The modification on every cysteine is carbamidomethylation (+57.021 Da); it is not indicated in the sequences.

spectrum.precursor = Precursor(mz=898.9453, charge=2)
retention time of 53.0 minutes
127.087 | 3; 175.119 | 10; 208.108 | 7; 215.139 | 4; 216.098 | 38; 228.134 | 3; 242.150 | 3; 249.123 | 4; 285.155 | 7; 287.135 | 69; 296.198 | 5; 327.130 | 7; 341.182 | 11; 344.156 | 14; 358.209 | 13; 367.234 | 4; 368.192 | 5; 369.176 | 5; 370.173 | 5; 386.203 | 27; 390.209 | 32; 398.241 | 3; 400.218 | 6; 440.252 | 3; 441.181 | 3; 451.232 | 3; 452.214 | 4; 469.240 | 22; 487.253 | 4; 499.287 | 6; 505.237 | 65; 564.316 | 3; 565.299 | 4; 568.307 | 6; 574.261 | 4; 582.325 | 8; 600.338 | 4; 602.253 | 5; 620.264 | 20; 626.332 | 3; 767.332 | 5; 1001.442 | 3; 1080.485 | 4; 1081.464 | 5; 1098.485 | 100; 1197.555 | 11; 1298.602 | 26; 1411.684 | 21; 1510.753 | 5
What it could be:
* TNAVITVPAYFN(deam)DSQR | very high, 99%
Formula: C79H121N21O27
Calculated mass: 1795.8741 Da
Bonds covered: 12 of 15
Identified fragments: y_1 at 175.119 | int(IT) at 215.139 | b_2 at 216.098 | int(NAV) at 285.155 | b_3 at 287.135 | a_4 at 358.209 | b_4-H2O at 368.192 | b_4-NH3 at 369.176 | b_4 at 386.203 | y_3 at 390.209 | int(NAVI) at 398.241 | b_5 at 499.287 | y_4 at 505.237 | b_6-H2O at 582.325 | b_6 at 600.338 | y_5-H2O at 602.253 | y_5 at 620.264 | y_6 at 767.332 | y_8 at 1001.442 | y_9-NH3 at 1081.464 | y_9 at 1098.485 | y_10 at 1197.555 | y_11 at 1298.602 | y_12 at 1411.684 | y_13 at 1510.753

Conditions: Organism: Homo sapiens. Recorded for this sample: clinical group: histologically normal; time: adult; material: monocytes; extract: basic reversed-phase peptide fractionation; method: basic reversed-phase fractionation, LTQ Orbitrap Elite; fraction: 27. Spectra were acquired by HCD fragmentation.